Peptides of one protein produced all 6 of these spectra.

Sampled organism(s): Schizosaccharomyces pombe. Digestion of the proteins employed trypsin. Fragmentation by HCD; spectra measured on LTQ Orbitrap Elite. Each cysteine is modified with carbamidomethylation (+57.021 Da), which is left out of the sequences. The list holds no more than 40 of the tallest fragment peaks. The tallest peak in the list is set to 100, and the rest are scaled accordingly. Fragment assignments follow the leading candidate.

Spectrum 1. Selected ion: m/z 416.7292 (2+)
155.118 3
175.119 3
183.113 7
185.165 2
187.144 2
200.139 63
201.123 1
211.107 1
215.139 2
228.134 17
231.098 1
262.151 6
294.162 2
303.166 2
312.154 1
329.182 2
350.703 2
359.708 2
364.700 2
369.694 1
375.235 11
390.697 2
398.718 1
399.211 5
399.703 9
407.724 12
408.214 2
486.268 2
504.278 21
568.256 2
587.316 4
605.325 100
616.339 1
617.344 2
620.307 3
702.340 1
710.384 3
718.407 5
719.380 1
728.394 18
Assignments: 175.119 y(1)+ +R | 262.151 y(2)+ +S | 375.235 y(3)+ +I | 504.278 y(4)+ +E | 605.325 y(5)+ +T | 303.166 y(5)++ | 718.407 y(6)+ +L | 359.708 y(6)++ | 228.134 b(2)+ +NL | 329.182 b(3)+ +T | 486.268 y(4)-H2O+ | 587.316 y(5)-H2O+ | 294.162 y(5)-H2O++ | 350.703 y(6)-H2O++ | 211.107 b(2)-NH3+ | 312.154 b(3)-NH3+ | 200.139 a(2)+ | 407.724 precursor-H2O++ | 408.214 precursor-NH3++ | 183.113 internal-IS-H2O | 187.144 internal-LT-CO | 201.123 internal-IS | 215.139 internal-LT | 231.098 internal-TE
Sequence: NLTEISR
Posterior probability: 99%

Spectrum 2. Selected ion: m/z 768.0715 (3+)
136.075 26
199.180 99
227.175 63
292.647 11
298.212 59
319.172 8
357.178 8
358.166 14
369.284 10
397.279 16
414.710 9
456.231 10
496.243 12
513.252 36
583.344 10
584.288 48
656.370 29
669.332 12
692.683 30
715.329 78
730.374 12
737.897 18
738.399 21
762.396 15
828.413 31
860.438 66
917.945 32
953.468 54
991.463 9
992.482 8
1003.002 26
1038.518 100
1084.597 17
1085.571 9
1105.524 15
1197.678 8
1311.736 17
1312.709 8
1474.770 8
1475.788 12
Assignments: 319.172 y(3)+ +SGR | 456.231 y(4)+ +H | 513.252 y(5)+ +G | 584.288 y(6)+ +A | 292.647 y(6)++ | 715.329 y(7)+ +M | 358.166 y(7)++ | 828.413 y(8)+ +L | 414.710 y(8)++ | 991.463 y(9)+ +Y | 496.243 y(9)++ | 1105.524 y(10)+ +N | 860.438 y(15)++ | 917.945 y(16)++ +D | 953.468 y(17)++ +A | 1003.002 y(18)++ +V | 1038.518 y(19)++ +A | 692.683 y(19)+++ | 730.374 y(20)+++ +I | 227.175 b(2)+ +LI | 298.212 b(3)+ +A | 397.279 b(4)+ +V | 583.344 b(6)+ +AD | 1084.597 b(10)+ | 1197.678 b(11)+ +I | 1311.736 b(12)+ +N | 656.370 b(12)++ | 1474.770 b(13)+ +Y | 737.897 b(13)++ | 199.180 a(2)+ | 369.284 a(4)+ | 762.396 precursor-NH3+++ | 357.178 internal-EIN | 136.075 Imm-Y | 738.399 b(13)++ M+1
Sequence: LIAVADPFKEINYLMAGHSGR
Posterior probability: 99%

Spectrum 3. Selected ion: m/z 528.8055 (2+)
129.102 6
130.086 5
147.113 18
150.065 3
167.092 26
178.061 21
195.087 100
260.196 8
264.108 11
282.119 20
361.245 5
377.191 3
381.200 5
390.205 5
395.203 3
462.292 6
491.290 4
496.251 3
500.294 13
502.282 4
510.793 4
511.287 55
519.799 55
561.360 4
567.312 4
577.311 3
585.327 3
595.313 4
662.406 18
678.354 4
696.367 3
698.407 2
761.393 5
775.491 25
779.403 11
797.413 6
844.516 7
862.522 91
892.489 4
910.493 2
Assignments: 147.113 y(1)+ +K | 260.196 y(2)+ +I | 361.245 y(3)+ +T | 462.292 y(4)+ +T | 561.360 y(5)+ +V | 662.406 y(6)+ +T | 775.491 y(7)+ +L | 862.522 y(8)+ +S | 500.294 y(9)++ +H | 195.087 b(2)+ +GH | 282.119 b(3)+ +S | 395.203 b(4)+ +L | 496.251 b(5)+ +T | 595.313 b(6)+ +V | 696.367 b(7)+ +T | 797.413 b(8)+ +T | 910.493 b(9)+ +I | 129.102 y(1)-H2O+ | 130.086 y(1)-NH3+ | 844.516 y(8)-H2O+ | 491.290 y(9)-H2O++ | 264.108 b(3)-H2O+ | 377.191 b(4)-H2O+ | 577.311 b(6)-H2O+ | 678.354 b(7)-H2O+ | 779.403 b(8)-H2O+ | 390.205 b(8)-H2O++ | 892.489 b(9)-H2O+ | 167.092 a(2)+ | 519.799 precursor-H2O++
Sequence: GHSLTVTTIK
Posterior probability: 99%

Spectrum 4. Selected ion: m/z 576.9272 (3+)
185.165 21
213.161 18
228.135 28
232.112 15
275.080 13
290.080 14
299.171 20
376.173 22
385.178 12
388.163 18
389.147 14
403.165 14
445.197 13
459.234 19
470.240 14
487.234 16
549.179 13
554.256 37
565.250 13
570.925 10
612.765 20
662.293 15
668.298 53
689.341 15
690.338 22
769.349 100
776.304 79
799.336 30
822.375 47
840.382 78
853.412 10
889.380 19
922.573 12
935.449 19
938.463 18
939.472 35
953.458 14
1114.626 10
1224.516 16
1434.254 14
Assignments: 554.256 y(4)+ | 668.298 y(5)+ +N | 769.349 y(6)+ +T | 385.178 y(6)++ | 840.382 y(7)+ +A | 953.458 y(8)+ +L | 228.135 b(2)+ +IN | 388.163 b(3)+ +C | 487.234 b(4)+ +V | 776.304 b(6)+ +CE | 889.380 b(7)+ +L | 376.173 y(6)-H2O++ | 822.375 y(7)-H2O+ | 935.449 y(8)-H2O+ | 1224.516 y(10)-H2O+ | 612.765 y(10)-H2O++ | 662.293 y(11)-H2O++ | 799.336 y(13)-H2O++ | 459.234 a(4)+ | 570.925 precursor-H2O+++ | 275.080 internal-NC | 290.080 internal-CE | 389.147 internal-VCE | 403.165 internal-CEL | 549.179 internal-CVCE
Sequence: INCVCELATNSEYR
Posterior probability: 99%

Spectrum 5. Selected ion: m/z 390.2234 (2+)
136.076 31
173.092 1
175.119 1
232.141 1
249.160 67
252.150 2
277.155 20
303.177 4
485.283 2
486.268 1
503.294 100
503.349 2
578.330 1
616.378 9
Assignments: 175.119 y(1)+ +R | 232.141 y(2)+ +G | 303.177 y(3)+ +A | 503.294 y(5)+ +LS | 252.150 y(5)++ | 616.378 y(6)+ +I | 277.155 b(2)+ +YI | 485.283 y(5)-H2O+ | 486.268 y(5)-NH3+ | 249.160 a(2)+ | 136.076 Imm-Y
Sequence: YILSAGR
Posterior probability: 99%

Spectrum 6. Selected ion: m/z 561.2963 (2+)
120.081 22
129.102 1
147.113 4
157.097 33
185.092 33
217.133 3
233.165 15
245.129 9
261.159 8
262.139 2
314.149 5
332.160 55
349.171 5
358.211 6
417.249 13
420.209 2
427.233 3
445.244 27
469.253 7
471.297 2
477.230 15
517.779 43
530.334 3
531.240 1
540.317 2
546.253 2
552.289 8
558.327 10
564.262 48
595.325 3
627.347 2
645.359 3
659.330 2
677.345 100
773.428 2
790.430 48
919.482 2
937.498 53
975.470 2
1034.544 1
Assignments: 147.113 y(1)+ +K | 262.139 y(2)+ +D | 349.171 y(3)+ +S | 420.209 y(4)+ +A | 477.230 y(5)+ +G | 564.262 y(6)+ +S | 677.345 y(7)+ +L | 790.430 y(8)+ +I | 937.498 y(9)+ +F | 469.253 y(9)++ | 1034.544 y(10)+ +P | 517.779 y(10)++ | 185.092 b(2)+ +SP | 332.160 b(3)+ +F | 445.244 b(4)+ +I | 558.327 b(5)+ +L | 645.359 b(6)+ +S | 975.470 b(10)+ | 129.102 y(1)-H2O+ | 546.253 y(6)-H2O+ | 659.330 y(7)-H2O+ | 919.482 y(9)-H2O+ | 314.149 b(3)-H2O+ | 427.233 b(4)-H2O+ | 540.317 b(5)-H2O+ | 627.347 b(6)-H2O+ | 157.097 a(2)+ | 417.249 a(4)+ | 530.334 a(5)+ | 552.289 precursor-H2O++ | 217.133 internal-PF-CO | 233.165 internal-FI-CO | 245.129 internal-PF | 261.159 internal-FI | 358.211 internal-PFI | 471.297 internal-PFIL | 120.081 Imm-F
Sequence: SPFILSGASDK
Posterior probability: 99%

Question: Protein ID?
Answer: Elongator complex protein 2 (elp2, O94533).

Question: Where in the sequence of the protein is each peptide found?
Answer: LIAVADPFKEINYLMAGHSGR (33-53), INCVCELATNSEYR (54-67), SPFILSGASDK (68-78), NLTEISR (132-138), GHSLTVTTIK (576-585), YILSAGR (592-598).

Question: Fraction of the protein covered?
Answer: Of the 760 residues in the protein, the peptides cover 70, or 9%.